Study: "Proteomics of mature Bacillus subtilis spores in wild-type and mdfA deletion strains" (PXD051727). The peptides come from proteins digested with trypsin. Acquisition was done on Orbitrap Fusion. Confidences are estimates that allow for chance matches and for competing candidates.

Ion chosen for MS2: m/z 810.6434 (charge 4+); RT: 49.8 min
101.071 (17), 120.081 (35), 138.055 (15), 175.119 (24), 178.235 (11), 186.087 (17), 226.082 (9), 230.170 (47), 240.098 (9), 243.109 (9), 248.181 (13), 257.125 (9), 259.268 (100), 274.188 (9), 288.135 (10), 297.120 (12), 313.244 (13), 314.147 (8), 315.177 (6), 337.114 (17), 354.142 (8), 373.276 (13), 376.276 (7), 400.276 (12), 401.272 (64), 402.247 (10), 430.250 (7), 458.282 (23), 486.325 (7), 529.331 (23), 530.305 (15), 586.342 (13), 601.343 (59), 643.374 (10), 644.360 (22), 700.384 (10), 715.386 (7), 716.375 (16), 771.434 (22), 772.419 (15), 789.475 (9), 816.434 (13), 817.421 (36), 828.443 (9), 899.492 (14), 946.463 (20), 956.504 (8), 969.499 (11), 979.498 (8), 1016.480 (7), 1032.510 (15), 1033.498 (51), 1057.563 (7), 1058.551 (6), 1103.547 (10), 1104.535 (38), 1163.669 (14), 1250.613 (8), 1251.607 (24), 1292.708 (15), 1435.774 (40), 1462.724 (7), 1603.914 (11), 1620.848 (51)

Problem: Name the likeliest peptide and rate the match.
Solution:
1. (tmt)-K(succ)QNQQSAAGQGQFGTEFASETNAQQVR [0.90]

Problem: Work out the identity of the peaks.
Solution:
- y5, 601.343
- intact tag, 230.170
- b18 2+, 1104.535
- Imm-F, 120.081
- y1, 175.119
- b1, 458.282
- Imm-Q, 101.071
- y9, 1032.510
- y4, 530.305
- b2, 586.342
- y7, 816.434
- y10, 1103.547
- y3, 402.247
- b3, 700.384
- b4, 828.443
- int GQG, 243.109
- int AGQ, 257.125
- y2, 274.188
- int QGQ, 314.147
- y11, 1250.613
- b5, 956.504
- y6, 715.386

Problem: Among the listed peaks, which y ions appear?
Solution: y1, y2, y3, y4, y5, y6, y7, y9, y10 and y11.